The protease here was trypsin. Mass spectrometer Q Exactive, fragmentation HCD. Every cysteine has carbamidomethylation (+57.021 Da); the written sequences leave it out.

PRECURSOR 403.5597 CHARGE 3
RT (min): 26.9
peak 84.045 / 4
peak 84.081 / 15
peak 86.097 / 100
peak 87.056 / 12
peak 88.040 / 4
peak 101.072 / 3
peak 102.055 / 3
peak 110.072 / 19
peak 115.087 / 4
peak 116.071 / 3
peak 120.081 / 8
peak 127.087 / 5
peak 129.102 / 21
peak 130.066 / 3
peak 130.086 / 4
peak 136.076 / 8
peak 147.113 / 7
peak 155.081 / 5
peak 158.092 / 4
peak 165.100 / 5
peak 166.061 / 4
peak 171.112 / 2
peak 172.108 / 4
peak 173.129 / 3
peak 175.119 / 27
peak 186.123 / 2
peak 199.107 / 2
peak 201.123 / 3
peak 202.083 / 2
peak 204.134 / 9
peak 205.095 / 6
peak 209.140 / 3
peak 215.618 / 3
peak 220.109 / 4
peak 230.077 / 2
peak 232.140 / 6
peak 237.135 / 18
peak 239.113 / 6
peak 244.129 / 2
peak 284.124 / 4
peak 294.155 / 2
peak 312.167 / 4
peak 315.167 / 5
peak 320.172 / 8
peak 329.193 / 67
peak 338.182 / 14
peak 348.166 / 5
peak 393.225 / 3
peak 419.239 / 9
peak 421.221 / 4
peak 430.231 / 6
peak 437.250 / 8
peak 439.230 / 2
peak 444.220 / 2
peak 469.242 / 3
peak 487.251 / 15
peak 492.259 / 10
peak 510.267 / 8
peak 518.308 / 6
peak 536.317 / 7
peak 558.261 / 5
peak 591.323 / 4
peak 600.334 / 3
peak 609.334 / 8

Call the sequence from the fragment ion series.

Precursor neutral mass is 1207.657 Da (m/z 403.5597, charge state 3+).

Here is the y series, read from the C-terminus and starting from water plus a proton (19.018):
y1 147.113: +128.095 = K
y2 204.134: +57.021 = G
y4 430.231: +226.097 = a gap that may be E + P (this step gives no order)
y5 487.251: +57.020 = G
y6 600.334: +113.083 = L/I
Interval from the last y ion to the full peptide (MH+): 608.33 = a gap, left open

The b ions, taken from the N-terminus, build up from a proton (1.007):
b2 201.123: +200.116 = a gap that may be L/I + S, or T + V (this step gives no order)
b3 338.182: +137.059 = H
b4 439.230: +101.048 = T
b5 510.267: +71.037 = A
b6 609.334: +99.067 = V

Result: <gap 200.116>HTAVLG<gap 226.097>GK, incomplete where a mass is shown. Leu and Ile weigh the same, so both are written L.

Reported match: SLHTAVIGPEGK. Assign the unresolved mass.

200.116 = SL (calculated 200.116)
226.097 = PE (calculated 226.095)
Total: 1207.656 Da calculated, 1207.657 Da from the precursor.

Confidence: 99%
Ion assignments: 147.113 [y1], 204.134 [y2], 430.231 [y4], 215.618 [y4^2], 487.251 [y5], 244.129 [y5^2], 600.334 [y6], 201.123 [b2], 338.182 [b3], 439.230 [b4], 510.267 [b5], 609.334 [b6], 129.102 [y1-H2O], 130.086 [y1-NH3], 186.123 [y2-H2O], 315.167 [y3-H2O], 469.242 [y5-H2O], 320.172 [b3-H2O], 421.221 [b4-H2O], 492.259 [b5-H2O], 591.323 [b6-H2O], 173.129 [a2], 127.087 [int. GP-CO], 155.081 [int. GP], 171.112 [int. AV], 239.113 [int. HT], 284.124 [int. GPE], 84.045 [imm E-H2O], 84.081 [imm K-NH3], 86.097 [imm L/I], 102.055 [imm E], 110.072 [imm H]